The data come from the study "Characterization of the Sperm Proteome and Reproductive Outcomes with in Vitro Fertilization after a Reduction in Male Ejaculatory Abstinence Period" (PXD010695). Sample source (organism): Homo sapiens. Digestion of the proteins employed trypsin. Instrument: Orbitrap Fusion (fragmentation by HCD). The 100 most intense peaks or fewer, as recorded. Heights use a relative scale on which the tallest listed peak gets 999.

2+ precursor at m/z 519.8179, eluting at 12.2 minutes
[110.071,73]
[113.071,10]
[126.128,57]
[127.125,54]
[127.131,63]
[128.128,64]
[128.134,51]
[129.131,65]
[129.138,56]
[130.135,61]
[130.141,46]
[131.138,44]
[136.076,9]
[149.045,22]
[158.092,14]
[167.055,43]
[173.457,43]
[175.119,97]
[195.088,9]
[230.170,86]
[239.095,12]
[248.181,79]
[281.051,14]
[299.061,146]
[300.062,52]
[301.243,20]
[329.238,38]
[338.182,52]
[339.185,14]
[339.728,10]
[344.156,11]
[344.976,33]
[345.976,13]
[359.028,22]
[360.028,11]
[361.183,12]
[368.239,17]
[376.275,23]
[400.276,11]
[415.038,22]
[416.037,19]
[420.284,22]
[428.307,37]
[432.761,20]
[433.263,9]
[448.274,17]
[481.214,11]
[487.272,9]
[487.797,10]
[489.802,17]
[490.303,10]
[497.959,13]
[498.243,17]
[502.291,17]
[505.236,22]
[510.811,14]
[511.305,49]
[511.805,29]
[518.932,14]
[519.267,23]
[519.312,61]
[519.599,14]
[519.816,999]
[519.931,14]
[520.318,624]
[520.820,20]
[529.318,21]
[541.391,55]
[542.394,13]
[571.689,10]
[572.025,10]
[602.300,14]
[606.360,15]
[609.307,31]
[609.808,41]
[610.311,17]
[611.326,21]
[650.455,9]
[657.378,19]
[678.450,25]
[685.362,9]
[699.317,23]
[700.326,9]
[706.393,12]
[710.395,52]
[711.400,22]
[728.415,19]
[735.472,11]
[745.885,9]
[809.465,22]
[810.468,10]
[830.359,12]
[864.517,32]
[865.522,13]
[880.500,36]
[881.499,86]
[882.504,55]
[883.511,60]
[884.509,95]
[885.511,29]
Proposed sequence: (tmt)-VVLHGER [99%]
Modifications: a TMT 6/10/11-plex tag on the N-terminus
Theoretical neutral mass: 1037.6185 Da
Precursor error: +2.7 ppm
Organism: Homo sapiens
Order taken from the database: none
Fragment ions: precursor^2+ at 519.816, precursor^2+ isotope at 520.318, y1 at 175.119, intact tag at 230.170, H immonium at 110.071, tag reporter at 129.131, tag reporter at 128.128, tag reporter at 127.131, tag reporter at 130.135, tag reporter at 126.128, tag reporter at 129.138, b3 at 541.391, tag reporter at 127.125, y6 at 710.395, tag reporter at 128.134, precursor-17^2+ at 511.305, tag reporter at 130.141, tag reporter at 131.138, b1 at 329.238, b2 at 428.307, b6 at 864.517, precursor-17^2+ isotope at 511.805, b4 at 678.450, y6 isotope at 711.400, y5 at 611.326, a1 at 301.243, precursor^2+ 2nd isotope at 520.820, b6^2+ at 432.761, b5^2+ at 368.239, y4 at 498.243, precursor-18^2+ at 510.811, y1-17 at 158.092, b3 isotope at 542.394, b6 isotope at 865.522, y3 at 361.183, y4-17 at 481.214, b5 at 735.472, y3-17 at 344.156, b4^2+ at 339.728, b6^2+ isotope at 433.263, a4 at 650.455